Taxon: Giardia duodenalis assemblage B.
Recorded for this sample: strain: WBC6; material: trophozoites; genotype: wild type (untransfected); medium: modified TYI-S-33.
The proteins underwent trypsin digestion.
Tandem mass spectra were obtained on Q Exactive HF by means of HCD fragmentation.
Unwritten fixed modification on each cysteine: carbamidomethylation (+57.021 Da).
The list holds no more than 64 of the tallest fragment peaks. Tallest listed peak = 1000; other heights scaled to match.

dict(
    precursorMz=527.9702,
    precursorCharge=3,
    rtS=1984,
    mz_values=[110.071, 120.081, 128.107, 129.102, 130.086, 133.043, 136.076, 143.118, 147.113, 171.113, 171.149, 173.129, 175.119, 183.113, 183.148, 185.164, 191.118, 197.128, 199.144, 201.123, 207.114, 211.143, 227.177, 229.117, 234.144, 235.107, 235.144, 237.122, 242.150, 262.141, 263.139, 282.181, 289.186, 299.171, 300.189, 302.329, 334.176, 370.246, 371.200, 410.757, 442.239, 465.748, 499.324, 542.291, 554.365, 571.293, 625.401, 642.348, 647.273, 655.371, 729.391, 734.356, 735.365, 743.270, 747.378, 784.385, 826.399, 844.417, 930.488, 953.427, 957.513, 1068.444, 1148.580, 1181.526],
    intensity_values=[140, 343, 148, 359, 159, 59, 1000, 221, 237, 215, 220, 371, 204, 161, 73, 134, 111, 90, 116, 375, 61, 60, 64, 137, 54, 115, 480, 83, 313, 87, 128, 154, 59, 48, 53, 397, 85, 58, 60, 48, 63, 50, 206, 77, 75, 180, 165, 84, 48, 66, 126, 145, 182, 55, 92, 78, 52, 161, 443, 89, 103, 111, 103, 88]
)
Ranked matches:
1. KQILAALDSSLAHSK: fair
2. KQIIAALDSSLAHSK: speculative
Mass alone cannot separate the I and L versions.
Precursor neutral mass: 1580.889 Da
Ion assignments for the leading candidate:
  110.07 imm H
  120.08 b2-H2O^2
  129.10 y1-H2O
  130.09 y1-NH3
  147.11 y1
  234.14 y2
  370.25 b3
  371.20 y3
  442.24 y4
  554.37 b5
  625.40 b6
  642.35 y6
  729.39 y7
  826.40 y8-H2O
  844.42 y8
  957.51 y9